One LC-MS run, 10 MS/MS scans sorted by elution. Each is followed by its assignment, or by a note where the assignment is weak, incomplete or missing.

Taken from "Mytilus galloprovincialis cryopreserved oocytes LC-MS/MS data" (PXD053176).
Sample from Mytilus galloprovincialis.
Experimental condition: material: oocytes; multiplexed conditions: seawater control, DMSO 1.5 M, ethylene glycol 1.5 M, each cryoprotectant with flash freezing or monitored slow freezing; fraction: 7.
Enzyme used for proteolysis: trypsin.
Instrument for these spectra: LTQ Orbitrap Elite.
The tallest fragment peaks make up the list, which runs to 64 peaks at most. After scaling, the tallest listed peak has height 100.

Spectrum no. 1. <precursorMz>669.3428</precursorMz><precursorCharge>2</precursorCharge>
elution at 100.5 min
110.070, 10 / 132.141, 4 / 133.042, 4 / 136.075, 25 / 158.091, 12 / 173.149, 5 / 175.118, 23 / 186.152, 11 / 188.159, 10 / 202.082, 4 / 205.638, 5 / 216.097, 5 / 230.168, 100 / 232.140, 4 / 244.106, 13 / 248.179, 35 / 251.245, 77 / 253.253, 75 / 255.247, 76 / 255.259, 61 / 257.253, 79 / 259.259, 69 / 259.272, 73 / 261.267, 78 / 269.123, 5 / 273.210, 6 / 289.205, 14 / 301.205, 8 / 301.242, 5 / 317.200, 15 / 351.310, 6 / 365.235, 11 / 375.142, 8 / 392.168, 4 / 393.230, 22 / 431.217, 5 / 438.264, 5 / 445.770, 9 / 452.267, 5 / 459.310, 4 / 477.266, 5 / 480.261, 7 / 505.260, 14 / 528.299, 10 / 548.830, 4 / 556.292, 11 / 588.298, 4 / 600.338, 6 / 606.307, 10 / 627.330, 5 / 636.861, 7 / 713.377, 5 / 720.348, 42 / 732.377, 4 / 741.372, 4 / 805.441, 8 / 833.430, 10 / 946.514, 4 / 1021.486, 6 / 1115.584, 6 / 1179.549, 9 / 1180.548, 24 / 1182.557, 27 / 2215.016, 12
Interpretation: (tmt)-SGMTNILC(cam)GR [strong, 90%]
Peak labels:
133.042	imm(C(cam))
158.091	y1-NH3
175.118	y1
230.168	tag ion
232.140	y2
289.205	a1
317.200	b1
375.142	y3-NH3
392.168	y3
477.266	a3
505.260	b3
588.298	b4-H2O
606.307	b4
720.348	b5
732.377	y6
805.441	a6
833.430	b6
946.514	b7
1021.486	y9

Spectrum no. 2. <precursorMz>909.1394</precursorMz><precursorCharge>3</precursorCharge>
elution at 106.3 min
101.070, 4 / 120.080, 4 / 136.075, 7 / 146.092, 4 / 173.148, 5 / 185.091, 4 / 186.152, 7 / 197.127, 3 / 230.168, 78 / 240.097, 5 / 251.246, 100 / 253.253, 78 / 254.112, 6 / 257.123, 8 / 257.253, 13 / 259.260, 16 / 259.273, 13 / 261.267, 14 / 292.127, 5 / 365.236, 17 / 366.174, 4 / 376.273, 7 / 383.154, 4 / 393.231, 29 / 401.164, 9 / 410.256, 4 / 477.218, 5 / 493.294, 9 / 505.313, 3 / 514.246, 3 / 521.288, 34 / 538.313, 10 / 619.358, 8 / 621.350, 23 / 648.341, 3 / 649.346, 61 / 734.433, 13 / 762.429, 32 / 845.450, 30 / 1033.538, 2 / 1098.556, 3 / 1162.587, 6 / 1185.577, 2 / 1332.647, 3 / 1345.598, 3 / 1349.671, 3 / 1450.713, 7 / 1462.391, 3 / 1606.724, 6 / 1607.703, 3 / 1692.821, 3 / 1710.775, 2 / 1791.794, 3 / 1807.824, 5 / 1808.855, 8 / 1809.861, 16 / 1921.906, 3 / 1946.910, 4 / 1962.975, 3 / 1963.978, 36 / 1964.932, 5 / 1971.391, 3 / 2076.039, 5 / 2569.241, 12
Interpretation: (tmt)-YQQLPSSEITFSNRPENEK(tmt) [very strong, 99%]
Peak labels:
101.070	imm(Q)
120.080	imm(F)
136.075	imm(Y)
230.168	tag ion
365.236	a1
376.273	y1
393.231	b1
401.164	internal-PSSE
493.294	a2
505.313	y2
514.246	internal-PSSEI
521.288	b2
619.358	y3
621.350	a3
649.346	b3
734.433	a4
762.429	b4
845.450	y5
1033.538	b7
1098.556	y7-NH3
1162.587	b8
1963.978	y15

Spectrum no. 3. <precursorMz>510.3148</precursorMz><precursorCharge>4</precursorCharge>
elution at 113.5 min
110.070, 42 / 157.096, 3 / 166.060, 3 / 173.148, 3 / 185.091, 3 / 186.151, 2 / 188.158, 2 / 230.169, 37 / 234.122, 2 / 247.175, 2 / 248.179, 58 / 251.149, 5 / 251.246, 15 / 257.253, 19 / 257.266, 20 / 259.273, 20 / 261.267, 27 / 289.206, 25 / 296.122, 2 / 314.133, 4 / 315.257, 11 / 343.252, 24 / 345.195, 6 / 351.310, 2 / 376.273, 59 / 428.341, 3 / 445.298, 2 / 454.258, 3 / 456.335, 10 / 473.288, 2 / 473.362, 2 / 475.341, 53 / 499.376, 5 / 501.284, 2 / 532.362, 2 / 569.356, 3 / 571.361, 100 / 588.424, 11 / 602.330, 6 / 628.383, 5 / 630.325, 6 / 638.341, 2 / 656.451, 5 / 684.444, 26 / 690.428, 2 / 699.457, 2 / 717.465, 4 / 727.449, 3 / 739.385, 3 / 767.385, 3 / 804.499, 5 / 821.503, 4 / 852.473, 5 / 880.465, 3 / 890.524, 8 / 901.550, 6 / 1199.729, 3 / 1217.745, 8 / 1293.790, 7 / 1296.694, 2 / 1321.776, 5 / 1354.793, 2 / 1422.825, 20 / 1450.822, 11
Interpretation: unassigned

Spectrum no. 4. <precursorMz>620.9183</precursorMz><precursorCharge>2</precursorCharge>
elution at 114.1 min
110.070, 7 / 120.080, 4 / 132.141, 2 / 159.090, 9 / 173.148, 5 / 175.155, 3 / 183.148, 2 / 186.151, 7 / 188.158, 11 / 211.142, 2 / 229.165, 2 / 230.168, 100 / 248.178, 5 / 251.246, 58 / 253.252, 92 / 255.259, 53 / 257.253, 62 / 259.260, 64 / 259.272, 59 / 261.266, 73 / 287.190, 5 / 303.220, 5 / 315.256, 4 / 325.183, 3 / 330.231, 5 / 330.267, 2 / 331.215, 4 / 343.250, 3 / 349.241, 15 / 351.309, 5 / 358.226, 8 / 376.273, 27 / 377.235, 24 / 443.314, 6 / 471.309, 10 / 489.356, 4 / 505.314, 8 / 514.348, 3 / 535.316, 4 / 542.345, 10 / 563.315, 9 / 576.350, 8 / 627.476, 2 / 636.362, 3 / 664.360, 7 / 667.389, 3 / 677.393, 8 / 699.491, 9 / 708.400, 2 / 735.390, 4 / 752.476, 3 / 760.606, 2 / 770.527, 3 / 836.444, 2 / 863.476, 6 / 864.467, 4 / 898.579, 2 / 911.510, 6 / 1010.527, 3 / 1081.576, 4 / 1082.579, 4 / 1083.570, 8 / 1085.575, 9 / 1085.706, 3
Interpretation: (tmt)-GALAPIIK(tmt) [moderate, 70%] or anything else [very weak, 30%]
Peak labels:
230.168	tag ion
287.190	b1
330.231	a2
358.226	b2
376.273	y1
443.314	a3
471.309	b3
489.356	y2
514.348	a4
542.345	b4
699.491	y4
752.476	b6
770.527	y5

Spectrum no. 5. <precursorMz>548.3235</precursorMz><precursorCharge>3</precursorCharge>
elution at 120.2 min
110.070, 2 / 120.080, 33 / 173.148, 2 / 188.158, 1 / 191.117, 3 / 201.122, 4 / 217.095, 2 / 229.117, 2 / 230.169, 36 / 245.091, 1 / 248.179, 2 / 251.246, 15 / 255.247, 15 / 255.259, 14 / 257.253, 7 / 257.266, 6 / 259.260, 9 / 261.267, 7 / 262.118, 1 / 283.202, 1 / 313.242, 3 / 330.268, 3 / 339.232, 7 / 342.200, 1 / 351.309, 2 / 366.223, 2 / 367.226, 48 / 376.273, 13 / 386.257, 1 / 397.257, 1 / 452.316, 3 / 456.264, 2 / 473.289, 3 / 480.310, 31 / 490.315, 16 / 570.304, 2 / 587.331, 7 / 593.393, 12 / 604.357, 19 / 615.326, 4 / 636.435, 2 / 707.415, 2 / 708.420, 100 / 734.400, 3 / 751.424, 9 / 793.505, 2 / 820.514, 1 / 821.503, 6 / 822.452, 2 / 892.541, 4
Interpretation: (tmt)-HILDIAFNNK(tmt) [very strong, 99%]
Peak labels:
110.070	imm(H)
120.080	imm(F)
201.122	internal-LD-CO
229.117	internal-LD
230.169	tag ion
262.118	internal-FN
339.232	a1
342.200	internal-ILD
367.226	b1
376.273	y1
452.316	a2
473.289	y2-NH3
480.310	b2
490.315	y2
587.331	y3-NH3
593.393	b3
604.357	y3
708.420	b4
734.400	y4-NH3
751.424	y4
793.505	a5
821.503	b5
892.541	b6

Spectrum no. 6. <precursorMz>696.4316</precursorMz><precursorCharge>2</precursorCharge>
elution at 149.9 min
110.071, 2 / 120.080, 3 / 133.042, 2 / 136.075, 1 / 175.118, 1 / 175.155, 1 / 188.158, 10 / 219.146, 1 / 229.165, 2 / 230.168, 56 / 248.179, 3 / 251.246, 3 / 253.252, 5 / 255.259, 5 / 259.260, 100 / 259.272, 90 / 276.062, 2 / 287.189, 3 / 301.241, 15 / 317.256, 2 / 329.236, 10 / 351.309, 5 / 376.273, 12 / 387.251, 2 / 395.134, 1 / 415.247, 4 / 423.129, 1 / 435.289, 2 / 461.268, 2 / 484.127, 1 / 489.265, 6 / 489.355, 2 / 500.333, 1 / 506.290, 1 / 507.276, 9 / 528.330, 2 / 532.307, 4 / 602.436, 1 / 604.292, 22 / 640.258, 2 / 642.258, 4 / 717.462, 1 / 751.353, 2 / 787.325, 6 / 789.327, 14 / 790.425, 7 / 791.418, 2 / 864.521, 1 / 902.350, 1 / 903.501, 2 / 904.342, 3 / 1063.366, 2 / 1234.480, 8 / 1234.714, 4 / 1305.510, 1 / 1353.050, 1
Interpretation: (tmt)-GQLFDLIK(tmt) [strong, 90%]
Peak labels:
120.080	imm(F)
230.168	tag ion
287.189	b1
376.273	y1
387.251	a2
415.247	b2
489.355	y2
500.333	a3
528.330	b3
602.436	y3
717.462	y4
790.425	b5
903.501	b6

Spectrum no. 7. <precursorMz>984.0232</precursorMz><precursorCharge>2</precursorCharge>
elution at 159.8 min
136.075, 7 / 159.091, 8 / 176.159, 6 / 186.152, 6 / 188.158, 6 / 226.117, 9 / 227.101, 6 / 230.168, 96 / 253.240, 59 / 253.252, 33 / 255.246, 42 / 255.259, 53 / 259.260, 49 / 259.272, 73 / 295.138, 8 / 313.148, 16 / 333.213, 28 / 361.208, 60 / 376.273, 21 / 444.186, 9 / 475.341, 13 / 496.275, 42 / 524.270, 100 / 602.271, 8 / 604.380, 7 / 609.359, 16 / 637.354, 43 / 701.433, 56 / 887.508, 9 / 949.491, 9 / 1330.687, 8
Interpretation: (tmt)-MYIPQSMWPEVK(tmt) [very strong, 99%]
Peak labels:
136.075	imm(Y)
159.091	imm(W)
226.117	internal-PQ
227.101	internal-PE
230.168	tag ion
295.138	internal-PQS-H2O
313.148	internal-PQS
333.213	a1
361.208	b1
376.273	y1
444.186	internal-PQSM
475.341	y2
496.275	a2
524.270	b2
604.380	y3
609.359	a3
637.354	b3
701.433	y4
887.508	y5
949.491	b6
1330.687	y9

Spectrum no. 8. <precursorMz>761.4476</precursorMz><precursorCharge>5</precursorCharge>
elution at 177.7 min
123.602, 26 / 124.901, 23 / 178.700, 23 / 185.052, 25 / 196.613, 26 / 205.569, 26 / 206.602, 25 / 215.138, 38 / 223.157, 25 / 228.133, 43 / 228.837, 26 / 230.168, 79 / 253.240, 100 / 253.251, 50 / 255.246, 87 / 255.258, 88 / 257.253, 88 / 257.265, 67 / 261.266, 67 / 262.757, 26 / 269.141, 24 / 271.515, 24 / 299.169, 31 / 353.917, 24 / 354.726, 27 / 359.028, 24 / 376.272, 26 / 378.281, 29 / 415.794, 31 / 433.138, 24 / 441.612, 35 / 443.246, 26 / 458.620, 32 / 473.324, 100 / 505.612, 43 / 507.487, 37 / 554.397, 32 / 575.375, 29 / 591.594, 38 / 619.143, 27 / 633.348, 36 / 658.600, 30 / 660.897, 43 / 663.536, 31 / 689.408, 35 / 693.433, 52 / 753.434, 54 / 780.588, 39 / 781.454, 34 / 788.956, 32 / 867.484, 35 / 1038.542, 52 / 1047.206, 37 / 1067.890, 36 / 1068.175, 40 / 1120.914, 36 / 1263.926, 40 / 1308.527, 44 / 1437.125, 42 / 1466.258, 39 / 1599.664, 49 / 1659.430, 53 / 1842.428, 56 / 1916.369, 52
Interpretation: (tmt)-K(tmt)IHTPDLGGQATTLEVVQAVIDDIK(tmt)PK(tmt) [strong, 90%]
Peak labels:
230.168	tag ion
376.272	y1
415.794	y3^2
473.324	y2
660.897	b8^2
689.408	b9^2
693.433	y8^2
753.434	b10^2
788.956	b11^2

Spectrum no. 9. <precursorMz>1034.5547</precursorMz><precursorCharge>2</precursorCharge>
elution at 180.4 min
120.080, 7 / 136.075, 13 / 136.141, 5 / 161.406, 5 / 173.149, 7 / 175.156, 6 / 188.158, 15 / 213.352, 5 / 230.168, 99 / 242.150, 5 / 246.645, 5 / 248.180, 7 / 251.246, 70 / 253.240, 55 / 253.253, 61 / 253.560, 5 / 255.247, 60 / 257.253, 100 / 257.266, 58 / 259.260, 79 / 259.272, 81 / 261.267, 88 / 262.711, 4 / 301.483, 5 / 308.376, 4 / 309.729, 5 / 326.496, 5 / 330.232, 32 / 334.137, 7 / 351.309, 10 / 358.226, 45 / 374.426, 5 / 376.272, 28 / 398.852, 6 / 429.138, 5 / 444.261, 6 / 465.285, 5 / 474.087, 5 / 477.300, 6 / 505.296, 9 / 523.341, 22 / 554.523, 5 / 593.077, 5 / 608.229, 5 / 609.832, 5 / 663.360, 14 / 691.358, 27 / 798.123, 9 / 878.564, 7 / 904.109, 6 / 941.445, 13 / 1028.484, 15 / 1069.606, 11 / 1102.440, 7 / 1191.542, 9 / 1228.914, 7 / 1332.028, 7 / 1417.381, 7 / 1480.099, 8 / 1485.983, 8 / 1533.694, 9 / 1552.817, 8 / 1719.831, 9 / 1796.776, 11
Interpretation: (tmt)-QFGEYSSYLGALFK(tmt) [very strong, 99%]
Peak labels:
120.080	imm(F)
136.075	imm(Y)
230.168	tag ion
330.232	a1
358.226	b1
376.272	y1
477.300	a2
505.296	b2
523.341	y2
663.360	a4
691.358	b4
941.445	b6
1028.484	b7
1191.542	b8

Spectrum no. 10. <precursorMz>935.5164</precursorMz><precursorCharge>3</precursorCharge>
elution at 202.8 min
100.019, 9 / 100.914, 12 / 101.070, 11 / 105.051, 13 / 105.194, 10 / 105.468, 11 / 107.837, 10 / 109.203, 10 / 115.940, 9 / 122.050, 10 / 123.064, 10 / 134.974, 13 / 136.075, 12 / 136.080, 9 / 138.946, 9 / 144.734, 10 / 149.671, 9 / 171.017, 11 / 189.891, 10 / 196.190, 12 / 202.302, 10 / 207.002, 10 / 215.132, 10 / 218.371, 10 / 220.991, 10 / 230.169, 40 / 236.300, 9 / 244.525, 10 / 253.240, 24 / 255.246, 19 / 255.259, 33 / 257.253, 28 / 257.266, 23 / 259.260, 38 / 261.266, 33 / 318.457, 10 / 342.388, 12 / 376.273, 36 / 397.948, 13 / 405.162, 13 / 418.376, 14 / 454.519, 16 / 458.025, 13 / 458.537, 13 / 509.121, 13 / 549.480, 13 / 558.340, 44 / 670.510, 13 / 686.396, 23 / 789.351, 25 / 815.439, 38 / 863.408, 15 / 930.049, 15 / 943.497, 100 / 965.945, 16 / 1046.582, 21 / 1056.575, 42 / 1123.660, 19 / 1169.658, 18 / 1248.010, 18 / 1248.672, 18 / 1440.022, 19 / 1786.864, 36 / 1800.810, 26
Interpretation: (tmt)-GASIQEQILQYANILTDNVQK(tmt) [strong, 90%]
Peak labels:
101.070	imm(Q)
136.075	imm(Y)
230.169	tag ion
376.273	y1
558.340	b4
686.396	b5
815.439	b6
943.497	b7
1056.575	b8
1169.658	b9